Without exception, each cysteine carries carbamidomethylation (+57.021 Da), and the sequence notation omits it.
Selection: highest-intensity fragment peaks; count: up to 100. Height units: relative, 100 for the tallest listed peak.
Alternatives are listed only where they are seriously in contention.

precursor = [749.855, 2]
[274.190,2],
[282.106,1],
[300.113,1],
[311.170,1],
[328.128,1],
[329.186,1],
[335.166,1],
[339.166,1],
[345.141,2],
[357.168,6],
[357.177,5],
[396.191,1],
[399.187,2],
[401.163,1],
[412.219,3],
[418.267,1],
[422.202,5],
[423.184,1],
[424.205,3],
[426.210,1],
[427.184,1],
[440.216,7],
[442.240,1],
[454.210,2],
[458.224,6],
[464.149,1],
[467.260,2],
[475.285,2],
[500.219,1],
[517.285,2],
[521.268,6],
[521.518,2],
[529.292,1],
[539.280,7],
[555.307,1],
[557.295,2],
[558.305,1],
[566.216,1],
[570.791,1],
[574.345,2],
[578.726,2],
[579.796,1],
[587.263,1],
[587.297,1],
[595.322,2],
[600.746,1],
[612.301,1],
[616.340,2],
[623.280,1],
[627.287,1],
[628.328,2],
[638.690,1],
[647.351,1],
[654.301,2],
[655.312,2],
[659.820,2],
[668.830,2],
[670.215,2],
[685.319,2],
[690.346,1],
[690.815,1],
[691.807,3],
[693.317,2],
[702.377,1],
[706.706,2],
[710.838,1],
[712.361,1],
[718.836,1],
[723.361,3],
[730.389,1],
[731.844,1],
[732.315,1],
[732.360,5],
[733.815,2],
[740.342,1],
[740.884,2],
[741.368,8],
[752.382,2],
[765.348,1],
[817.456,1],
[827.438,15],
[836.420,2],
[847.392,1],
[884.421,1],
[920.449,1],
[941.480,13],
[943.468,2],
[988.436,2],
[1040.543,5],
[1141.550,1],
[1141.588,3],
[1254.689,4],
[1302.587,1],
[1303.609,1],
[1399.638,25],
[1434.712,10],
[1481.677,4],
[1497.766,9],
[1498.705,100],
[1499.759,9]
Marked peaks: 418.267 y4, 475.285 y5, 574.345 y6, 836.420 y8, 1302.587 y12, 1399.638 y13, 399.187 b4, 691.807 y13-17^2, 1498.705 parent
Candidate peptides:
1) VPDSTYDM[+15.9949]VGGLTK (90%)
Formula: C64H103N15O24S | Monoisotopic mass: 1497.7021 Da | Intensity explained: 37% | Cleavages seen: 7 of 13 | Protein's organism: Saccharomyces cerevisiae

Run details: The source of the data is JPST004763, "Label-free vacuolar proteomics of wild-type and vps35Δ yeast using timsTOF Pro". The material is from Saccharomyces cerevisiae. The sample: strain: BY4741; material: isolated vacuoles; genotype: wild type; time: stationary phase. Proteins were proteolysed with trypsin. Instrument: timsTOF Pro.